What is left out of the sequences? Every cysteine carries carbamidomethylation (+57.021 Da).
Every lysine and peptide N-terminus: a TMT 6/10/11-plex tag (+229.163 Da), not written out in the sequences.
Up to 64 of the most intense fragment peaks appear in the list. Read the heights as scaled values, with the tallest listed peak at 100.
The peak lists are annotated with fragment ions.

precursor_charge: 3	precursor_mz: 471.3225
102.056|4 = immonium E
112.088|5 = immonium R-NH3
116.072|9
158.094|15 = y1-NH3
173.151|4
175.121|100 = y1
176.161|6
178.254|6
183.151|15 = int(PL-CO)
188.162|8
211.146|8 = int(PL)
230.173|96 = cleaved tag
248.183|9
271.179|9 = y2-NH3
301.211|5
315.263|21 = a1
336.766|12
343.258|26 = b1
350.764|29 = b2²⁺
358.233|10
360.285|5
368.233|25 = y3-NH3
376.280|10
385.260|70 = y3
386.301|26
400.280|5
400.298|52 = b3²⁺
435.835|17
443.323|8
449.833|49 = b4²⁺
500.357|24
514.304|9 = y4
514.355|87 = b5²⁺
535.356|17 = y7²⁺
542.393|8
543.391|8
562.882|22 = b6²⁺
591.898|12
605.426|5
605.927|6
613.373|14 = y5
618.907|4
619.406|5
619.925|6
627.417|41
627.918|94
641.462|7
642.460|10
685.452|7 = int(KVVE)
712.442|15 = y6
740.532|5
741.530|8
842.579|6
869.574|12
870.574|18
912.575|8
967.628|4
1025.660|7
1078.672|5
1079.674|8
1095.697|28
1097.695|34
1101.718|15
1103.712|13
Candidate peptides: {"IKVVEPLR": "almost certain, 99%"}
Modified residues: only the fixed ones
Elemental formula: C60[13C]8H120N14[15N]2O15
Mass error: +9.1 ppm
Backbone bonds with an ion: 7 of 7
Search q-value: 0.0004
Protein: Tryptophanase (tnaA, Q24Q61)
Residues: 17-24
Protein's organism: Desulfitobacterium hafniense
Neutral mass: 1410.946 Da
Order taken from the database: none

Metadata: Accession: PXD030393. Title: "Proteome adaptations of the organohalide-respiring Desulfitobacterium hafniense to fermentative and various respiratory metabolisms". Species of origin: Desulfitobacterium hafniense DCB-2. Sample details: strain: DCB-2; material: cells; extract: OFF-Gel peptide fraction; fraction: 12. Digestion enzyme: trypsin. Mass spectrometer: Orbitrap Fusion Lumos. Fragmentation method: HCD.